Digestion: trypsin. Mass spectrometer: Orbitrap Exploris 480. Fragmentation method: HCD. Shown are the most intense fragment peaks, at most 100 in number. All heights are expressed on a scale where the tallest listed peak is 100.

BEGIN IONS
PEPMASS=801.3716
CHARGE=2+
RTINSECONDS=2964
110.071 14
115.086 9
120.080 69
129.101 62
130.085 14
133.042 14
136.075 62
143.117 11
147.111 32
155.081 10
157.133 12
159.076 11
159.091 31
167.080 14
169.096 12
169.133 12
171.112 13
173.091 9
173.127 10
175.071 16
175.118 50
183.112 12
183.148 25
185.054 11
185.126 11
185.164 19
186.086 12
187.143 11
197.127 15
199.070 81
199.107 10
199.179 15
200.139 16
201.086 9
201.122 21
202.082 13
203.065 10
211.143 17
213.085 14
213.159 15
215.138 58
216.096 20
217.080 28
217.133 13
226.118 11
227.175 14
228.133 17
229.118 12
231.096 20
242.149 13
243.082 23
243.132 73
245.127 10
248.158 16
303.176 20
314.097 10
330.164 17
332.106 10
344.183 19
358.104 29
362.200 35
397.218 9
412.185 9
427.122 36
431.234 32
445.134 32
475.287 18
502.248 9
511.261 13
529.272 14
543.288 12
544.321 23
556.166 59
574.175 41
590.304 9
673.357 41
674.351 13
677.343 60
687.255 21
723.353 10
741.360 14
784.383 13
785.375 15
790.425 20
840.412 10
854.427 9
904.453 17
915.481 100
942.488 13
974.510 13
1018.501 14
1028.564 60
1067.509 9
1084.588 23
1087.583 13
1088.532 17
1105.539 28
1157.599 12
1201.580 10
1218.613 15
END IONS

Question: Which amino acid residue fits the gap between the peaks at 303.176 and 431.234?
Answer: Taking the difference yields 128.058, in agreement with glutamine (Q), residue mass 128.059.

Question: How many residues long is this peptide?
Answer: Residue count: 13.

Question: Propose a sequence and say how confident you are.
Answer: [Gln->pyro-Glu]-QMDSELIEELQQR 0.90

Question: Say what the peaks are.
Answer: 175.118: y1 | 303.176: y2 | 314.097: int DSE-H2O | 330.164: int SEL | 332.106: int DSE | 358.104: b3 | 427.122: b4-H2O | 431.234: y3 | 445.134: b4 | 544.321: y4 | 556.166: b5-H2O | 574.175: b5 | 673.357: y5 | 687.255: b6 | 784.383: y6-H2O | 785.375: y6-NH3 | 915.481: y7 | 1028.564: y8 | 1157.599: y9

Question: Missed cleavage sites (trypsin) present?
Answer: No.

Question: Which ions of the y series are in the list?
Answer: y1, y2, y3, y4, y5, y7, y8 and y9.